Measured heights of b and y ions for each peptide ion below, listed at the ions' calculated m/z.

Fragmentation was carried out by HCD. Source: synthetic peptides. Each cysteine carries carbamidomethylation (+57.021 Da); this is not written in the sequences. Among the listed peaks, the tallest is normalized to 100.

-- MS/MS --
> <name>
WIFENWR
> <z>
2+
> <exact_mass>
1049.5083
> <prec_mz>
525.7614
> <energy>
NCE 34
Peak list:
751.352; 100 y5
864.436; 31 y6
604.284; 15 y4
475.241; 13 y3
175.119; 11 y1
300.171; 3 b2
361.198; 3 y2

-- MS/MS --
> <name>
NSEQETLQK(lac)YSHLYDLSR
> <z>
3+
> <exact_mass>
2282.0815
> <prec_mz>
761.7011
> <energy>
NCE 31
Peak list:
202.082; 100 b2
848.439; 99 y13^2
175.119; 85 y1
903.468; 73 y7
990.500; 70 y8
452.238; 69 y7^2
766.409; 67 y6
741.373; 65 y11^2
677.344; 65 y10^2
375.235; 63 y3
1153.564; 58 y9
331.125; 48 b3
797.915; 48 y12^2
490.262; 40 y4
653.325; 40 y5
815.889; 39 b13^2
1353.680; 38 y10
976.989; 35 y15^2
1041.510; 29 y16^2
912.960; 27 y14^2
262.151; 25 y2
930.416; 25 b8
495.754; 25 y8^2
647.302; 12 b10^2
577.285; 11 y9^2
1481.738; 9 y11
588.226; 8 b5
327.166; 6 y5^2
802.358; 1 b7
1130.532; 1 b9

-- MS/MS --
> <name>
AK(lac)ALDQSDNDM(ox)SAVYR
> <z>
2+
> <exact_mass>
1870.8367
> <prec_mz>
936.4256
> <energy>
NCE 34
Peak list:
343.198; 100 b3
272.160; 90 b2
1416.570; 28 y12
1173.484; 28 y10
338.182; 25 y2
175.119; 23 y1
1600.691; 17 y14
1086.452; 16 y9
1301.543; 14 y11
437.251; 13 y3
971.425; 13 y8
508.288; 13 y4
742.355; 11 y6
595.320; 10 y5
1529.654; 10 y13
456.282; 6 b4
857.382; 5 y7

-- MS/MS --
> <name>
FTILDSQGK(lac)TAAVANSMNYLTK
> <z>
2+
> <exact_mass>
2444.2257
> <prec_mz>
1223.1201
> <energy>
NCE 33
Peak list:
1041.503; 100 y9
1383.694; 62 y13
1211.609; 58 y11
1282.646; 57 y12
856.423; 55 y7
249.123; 53 b2
1140.572; 47 y10
1042.520; 45 y19^2
970.466; 37 y8
638.351; 37 y5
1640.831; 36 y15
524.308; 32 y4
362.207; 27 b3
769.391; 22 y6
248.160; 21 y2
1583.810; 20 y14
147.113; 16 y1
361.245; 15 y3
475.292; 12 b4
805.409; 11 b7
677.350; 9 b6
961.470; 9 b18^2
1855.922; 9 y17

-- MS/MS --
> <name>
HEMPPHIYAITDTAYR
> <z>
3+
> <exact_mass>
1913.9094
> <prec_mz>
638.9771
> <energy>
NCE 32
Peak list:
365.160; 100 b6^2
910.463; 34 y8
1073.526; 34 y9
839.426; 24 y7
421.703; 22 b7^2
175.119; 22 y1
313.151; 21 y5^2
592.255; 21 b5
503.234; 19 b8^2
726.342; 18 y6
538.753; 16 b9^2
267.109; 15 b2
759.391; 14 y13^2
510.267; 14 y4
729.314; 12 b6
1186.610; 11 y10
495.202; 9 b4
595.295; 8 b10^2
537.267; 7 y9^2
842.398; 4 b7
338.182; 4 y2
662.338; 4 y11^2
753.856; 1 b13^2
199.578; 1 b3^2
1323.669; 1 y11
1005.461; 1 b8

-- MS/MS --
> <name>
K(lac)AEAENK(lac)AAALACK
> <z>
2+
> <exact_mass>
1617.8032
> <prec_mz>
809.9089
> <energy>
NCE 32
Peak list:
272.160; 100 b2
1347.657; 40 y12
401.203; 38 b3
147.113; 21 y1
621.322; 15 b11^2
472.240; 9 b4
493.743; 7 b8^2
915.442; 5 b7
562.302; 5 y5
986.479; 4 b8
1241.637; 4 b11
1418.694; 3 y13
1312.674; 3 b12
601.283; 2 b5

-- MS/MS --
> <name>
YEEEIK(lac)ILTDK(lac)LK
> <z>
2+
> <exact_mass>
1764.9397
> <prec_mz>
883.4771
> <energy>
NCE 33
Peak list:
789.472; 100 y6
902.556; 94 y7
1102.672; 92 y8
293.113; 82 b2
676.388; 62 y5
551.198; 43 b4
422.156; 41 b3
1215.756; 33 y9
460.313; 33 y3
575.340; 26 y4
1344.798; 17 y10
1473.841; 16 y11
147.113; 14 y1
260.197; 13 y2
664.282; 8 b5
864.399; 7 b6
977.483; 3 b7
608.382; 2 y9^2

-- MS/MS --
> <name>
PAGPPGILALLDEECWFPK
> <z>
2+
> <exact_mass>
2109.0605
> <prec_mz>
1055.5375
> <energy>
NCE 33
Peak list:
244.166; 100 y2
590.330; 37 b7
226.119; 34 b3
477.246; 34 b6
391.234; 32 y3
1520.745; 32 y12
942.982; 32 y16^2
1407.661; 31 y11
1787.904; 27 y15
147.113; 26 y1
703.414; 20 b8
1223.540; 20 y9
774.451; 19 b9
1110.456; 17 y8
323.171; 17 b4
1336.624; 17 y10
995.429; 16 y7
737.344; 14 y5
169.097; 13 b2
577.313; 13 y4
887.535; 12 b10
866.387; 7 y6
1533.762; 7 b15
1373.731; 7 b14
1000.619; 7 b11
1115.646; 6 b12
420.224; 6 b5
1690.851; 5 y14

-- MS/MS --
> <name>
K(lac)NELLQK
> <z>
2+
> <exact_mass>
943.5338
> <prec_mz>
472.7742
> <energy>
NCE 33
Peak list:
147.113; 100 y1
744.425; 62 y6
444.209; 50 b3
315.166; 42 b2
275.171; 40 y2
388.255; 37 y3
630.382; 33 y5
557.293; 27 b4
501.340; 20 y4
670.377; 11 b5
335.692; 4 b5^2

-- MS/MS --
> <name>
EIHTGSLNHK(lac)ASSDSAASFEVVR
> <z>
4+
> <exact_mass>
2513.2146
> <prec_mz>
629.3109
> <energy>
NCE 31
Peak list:
630.820; 100 b11^2
502.298; 97 y4
175.119; 85 y1
373.256; 73 y3
736.399; 61 y6
807.436; 45 y7
775.366; 41 b14^2
584.286; 40 y11^2
818.882; 35 b15^2
483.256; 33 y9^2
649.367; 30 y5
380.193; 29 b3
674.336; 26 b12^2
481.241; 26 b4
243.134; 24 b2
712.350; 21 y20^3
313.151; 15 b6^2
509.255; 11 y14^3
878.473; 10 y8
965.505; 8 y9
945.471; 6 y17^2
274.187; 6 y2
630.650; 6 y17^3
251.653; 4 y4^2
1170.559; 3 b22^2
397.204; 3 b10^3
420.883; 2 b11^3
325.187; 2 y5^2
1189.596; 2 b10

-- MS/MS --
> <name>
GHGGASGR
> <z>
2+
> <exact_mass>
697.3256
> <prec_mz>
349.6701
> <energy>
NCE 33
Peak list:
175.119; 100 y1
252.109; 20 b3
232.140; 15 y2
321.159; 7 y7^2
195.088; 1 b2